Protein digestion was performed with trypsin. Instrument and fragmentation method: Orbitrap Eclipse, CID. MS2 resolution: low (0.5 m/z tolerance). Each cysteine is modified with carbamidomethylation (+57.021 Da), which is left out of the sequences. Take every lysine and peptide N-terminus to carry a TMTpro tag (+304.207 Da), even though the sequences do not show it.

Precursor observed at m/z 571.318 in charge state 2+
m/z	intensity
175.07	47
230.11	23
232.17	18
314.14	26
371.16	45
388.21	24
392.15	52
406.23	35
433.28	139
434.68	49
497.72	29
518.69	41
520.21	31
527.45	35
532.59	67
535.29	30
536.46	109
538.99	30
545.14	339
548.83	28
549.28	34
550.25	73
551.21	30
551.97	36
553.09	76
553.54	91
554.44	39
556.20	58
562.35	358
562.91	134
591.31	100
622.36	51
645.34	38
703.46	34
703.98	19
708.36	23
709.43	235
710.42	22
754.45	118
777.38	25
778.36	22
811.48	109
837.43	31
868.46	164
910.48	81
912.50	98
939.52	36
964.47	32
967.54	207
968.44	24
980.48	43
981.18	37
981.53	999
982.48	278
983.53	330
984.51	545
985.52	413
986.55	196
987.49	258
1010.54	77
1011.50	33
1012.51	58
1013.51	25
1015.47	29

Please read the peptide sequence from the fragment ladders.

The precursor appears at m/z 571.318 with charge 2+; its neutral mass is 1140.621 Da.

y ladder, starting at 19.018 for water plus a proton, read from the C-terminus:
y1 175.07: +156.05 = R
y(n) 388.21: +213.14 = a gap (could be G + R, or N + V, in either order)
y(n) 622.36: +234.15 = a gap (could be A + Y, or F + S, or H + P, or M(+15.99) + S, in either order)
y(n) 709.43: +87.07 = S
Step from the last y ion to MH+: 432.20 = Q with the terminal +304.21

b series (read from the N-terminus; start 1.007, a proton):
b1 433.28: +432.27 = Q with the terminal +304.21
b3 591.31: +158.03 = a gap (could be A + S, or G + T, in either order)
b4 754.45: +163.14 = Y
b5 811.48: +57.03 = G
b6 868.46: +56.98 = G
b7 967.54: +99.08 = V
MH+ - H2O - last b ion: 156.08 = R

b 591.31 plus y 622.36 differs from the neutral mass plus two protons by 71.03 = A

The matched peptide reads QSAYGGVR and has a calculated mass of 1140.621 Da.

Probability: 0.99
Peaks accounted for:
y1: 175.07
y3-NH3: 314.14
y4-NH3: 371.16
y4: 388.21
b1: 433.28
prec-H2O 2+: 562.35
b3: 591.31
y6: 622.36
y7: 709.43
y7 isotope: 710.42
b4: 754.45
b5: 811.48
b6: 868.46
a7: 939.52
b7: 967.54
b7 isotope: 968.44